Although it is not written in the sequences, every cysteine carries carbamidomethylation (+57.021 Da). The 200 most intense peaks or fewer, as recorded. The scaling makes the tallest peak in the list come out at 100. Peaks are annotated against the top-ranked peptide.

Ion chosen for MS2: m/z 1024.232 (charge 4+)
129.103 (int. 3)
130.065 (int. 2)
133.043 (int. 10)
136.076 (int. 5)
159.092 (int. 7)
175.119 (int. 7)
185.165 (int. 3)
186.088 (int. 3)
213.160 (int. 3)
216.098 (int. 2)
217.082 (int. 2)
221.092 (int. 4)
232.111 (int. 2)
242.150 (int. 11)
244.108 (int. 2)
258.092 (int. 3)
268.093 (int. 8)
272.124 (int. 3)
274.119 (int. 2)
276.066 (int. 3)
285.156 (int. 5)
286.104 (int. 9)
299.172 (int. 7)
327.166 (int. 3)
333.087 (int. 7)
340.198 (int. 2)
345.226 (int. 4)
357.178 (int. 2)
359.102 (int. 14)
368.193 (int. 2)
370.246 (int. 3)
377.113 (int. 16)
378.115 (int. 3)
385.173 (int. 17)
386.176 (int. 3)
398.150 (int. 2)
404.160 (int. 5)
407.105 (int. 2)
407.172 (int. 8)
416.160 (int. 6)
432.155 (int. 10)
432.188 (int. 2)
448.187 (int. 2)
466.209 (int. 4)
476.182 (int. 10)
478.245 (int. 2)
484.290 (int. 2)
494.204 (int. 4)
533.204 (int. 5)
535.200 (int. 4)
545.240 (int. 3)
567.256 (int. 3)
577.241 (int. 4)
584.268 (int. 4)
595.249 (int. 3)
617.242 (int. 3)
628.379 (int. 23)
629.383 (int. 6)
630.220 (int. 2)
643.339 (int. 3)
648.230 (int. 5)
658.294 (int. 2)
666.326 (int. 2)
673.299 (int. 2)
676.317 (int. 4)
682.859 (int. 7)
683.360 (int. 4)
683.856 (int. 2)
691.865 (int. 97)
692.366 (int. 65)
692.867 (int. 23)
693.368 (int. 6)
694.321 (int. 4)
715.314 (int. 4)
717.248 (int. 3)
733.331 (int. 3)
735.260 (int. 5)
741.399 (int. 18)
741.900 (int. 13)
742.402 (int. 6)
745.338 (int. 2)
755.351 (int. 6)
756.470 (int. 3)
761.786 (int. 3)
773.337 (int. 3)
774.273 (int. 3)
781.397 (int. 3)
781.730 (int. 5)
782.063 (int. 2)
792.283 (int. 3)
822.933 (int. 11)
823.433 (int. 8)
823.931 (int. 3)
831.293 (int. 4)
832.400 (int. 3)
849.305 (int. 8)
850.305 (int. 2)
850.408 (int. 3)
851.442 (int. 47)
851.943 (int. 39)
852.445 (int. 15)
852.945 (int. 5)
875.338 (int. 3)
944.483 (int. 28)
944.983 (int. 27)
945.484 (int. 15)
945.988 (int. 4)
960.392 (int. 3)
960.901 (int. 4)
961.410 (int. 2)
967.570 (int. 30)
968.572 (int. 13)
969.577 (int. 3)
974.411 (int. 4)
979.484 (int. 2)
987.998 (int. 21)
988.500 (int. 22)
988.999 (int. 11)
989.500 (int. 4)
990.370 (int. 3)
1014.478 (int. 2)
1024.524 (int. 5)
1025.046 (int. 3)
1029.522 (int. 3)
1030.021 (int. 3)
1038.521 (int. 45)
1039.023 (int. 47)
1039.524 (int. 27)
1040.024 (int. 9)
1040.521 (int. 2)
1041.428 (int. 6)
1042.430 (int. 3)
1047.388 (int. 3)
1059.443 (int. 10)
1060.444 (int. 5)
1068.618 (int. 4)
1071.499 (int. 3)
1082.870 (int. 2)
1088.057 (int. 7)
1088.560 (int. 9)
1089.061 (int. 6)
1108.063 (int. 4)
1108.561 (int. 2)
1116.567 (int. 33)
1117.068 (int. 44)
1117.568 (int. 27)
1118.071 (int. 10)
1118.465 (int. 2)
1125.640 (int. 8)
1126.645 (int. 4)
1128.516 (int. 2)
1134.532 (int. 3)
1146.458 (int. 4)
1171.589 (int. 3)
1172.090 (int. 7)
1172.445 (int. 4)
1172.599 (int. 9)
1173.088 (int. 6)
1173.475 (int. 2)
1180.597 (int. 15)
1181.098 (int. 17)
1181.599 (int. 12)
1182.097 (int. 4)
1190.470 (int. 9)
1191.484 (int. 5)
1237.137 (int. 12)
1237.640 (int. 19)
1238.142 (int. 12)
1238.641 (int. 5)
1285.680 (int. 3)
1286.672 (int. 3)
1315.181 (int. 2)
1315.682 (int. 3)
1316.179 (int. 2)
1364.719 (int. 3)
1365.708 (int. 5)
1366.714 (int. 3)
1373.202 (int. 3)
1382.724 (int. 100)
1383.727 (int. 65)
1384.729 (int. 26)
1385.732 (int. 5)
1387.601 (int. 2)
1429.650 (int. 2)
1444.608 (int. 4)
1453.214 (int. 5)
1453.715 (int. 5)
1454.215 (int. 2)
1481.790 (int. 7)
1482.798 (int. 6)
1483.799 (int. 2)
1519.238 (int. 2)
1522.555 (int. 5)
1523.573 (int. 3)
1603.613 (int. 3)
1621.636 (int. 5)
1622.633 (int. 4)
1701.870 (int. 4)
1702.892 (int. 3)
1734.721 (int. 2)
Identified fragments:
133.043,C(cam) immonium
136.076,Y immonium
159.092,W immonium
175.119,y1
185.165,internal-VL-28
186.088,internal-QG
213.160,internal-VL
217.082,b2
221.092,internal-GY
242.150,internal-LQ
244.108,internal-WG
258.092,internal-PC
272.124,internal-VGD
274.119,internal-SW
276.066,internal-CD
285.156,internal-QGV
299.172,internal-LQG
333.087,internal-CDG
340.198,internal-PNK
345.226,y3
359.102,b3-18
377.113,b3
378.115,b3 iso1
407.105,internal-MCD
407.172,internal-WGY
416.160,internal-PCGT
432.155,internal-CVGD
432.188,internal-TSWG
448.187,a4
476.182,b4
484.290,y9^2
494.204,internal-SWGY
533.204,b5
617.242,internal-PLMCD
628.379,y6
629.383,y6 iso1
630.220,b6-18
643.339,y12^2
648.230,b6
682.859,y13-18^2
683.360,y13-18^2 iso1
683.856,y13-18^2 iso2
691.865,y13^2
692.366,y13^2 iso1
692.867,y13^2 iso2
693.368,y13^2 iso3
717.248,b7-18
735.260,b7
741.399,y14^2
741.900,y14^2 iso1
742.402,y14^2 iso2
756.470,y7
774.273,b8-18
792.283,b8
822.933,y15^2
823.433,y15^2 iso1
823.931,y15^2 iso2
831.293,b9-18
849.305,b9
850.305,b9 iso1
851.442,y16^2
851.943,y16^2 iso1
852.445,y16^2 iso2
852.945,y16^2 iso3
944.483,y17^2
944.983,y17^2 iso1
945.484,y17^2 iso2
945.988,y17^2 iso3
967.570,y9
968.572,y9 iso1
969.577,y9 iso2
979.484,y18-17^2
987.998,y18^2
988.500,y18^2 iso1
988.999,y18^2 iso2
989.500,y18^2 iso3
1029.522,y19-18^2
1030.021,y19-18^2 iso1
1038.521,y19^2
1039.023,y19^2 iso1
1039.524,y19^2 iso2
1040.024,y19^2 iso3
1041.428,b11-18
1042.430,b11-18 iso1
1059.443,b11
1060.444,b11 iso1
1068.618,y10
1088.057,y20^2
1088.560,y20^2 iso1
1089.061,y20^2 iso2
1108.063,y21-17^2
1108.561,y21-17^2 iso1
1116.567,y21^2
1117.068,y21^2 iso1
1117.568,y21^2 iso2
1118.071,y21^2 iso3
1125.640,y11
1126.645,y11 iso1
1171.589,y22-18^2
1172.090,y22-17^2
1172.599,y22-17^2 iso1
1180.597,y22^2
1181.098,y22^2 iso1
1181.599,y22^2 iso2
1182.097,y22^2 iso3
1237.137,y23^2
1237.640,y23^2 iso1
1238.142,y23^2 iso2
1238.641,y23^2 iso3
1285.680,y12
1315.181,y25^2
1315.682,y25^2 iso1
1316.179,y25^2 iso2
1364.719,y13-18
1365.708,y13-17
1366.714,y13-17 iso1
1382.724,y13
1383.727,y13 iso1
1384.729,y13 iso2
1385.732,y13 iso3
1481.790,y14
1482.798,y14 iso1
1483.799,y14 iso2
1522.555,b15
1603.613,b16-18
1621.636,b16
1622.633,b16 iso1
1701.870,y16
1734.721,b17
Match: DTCVGDSGGPLMCDGVLQGVTSWGYVPCGTPNKPSVAVR
Chance of being right: 0.99
Chemical formula: C173H273N49O58S4; Calculated monoisotopic mass: 4092.8802 Da; Intensity explained: 86%; Bond coverage: 30 of 38

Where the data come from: This sample is of Homo sapiens origin. Recorded for this sample: material: stimulated saliva; extract: LysC and trypsin digest; method: nano-LC C18 reversed phase, Q Exactive HF, top12 DDA HCD. Proteins were cut into peptides with trypsin. Ion dissociation was performed by HCD.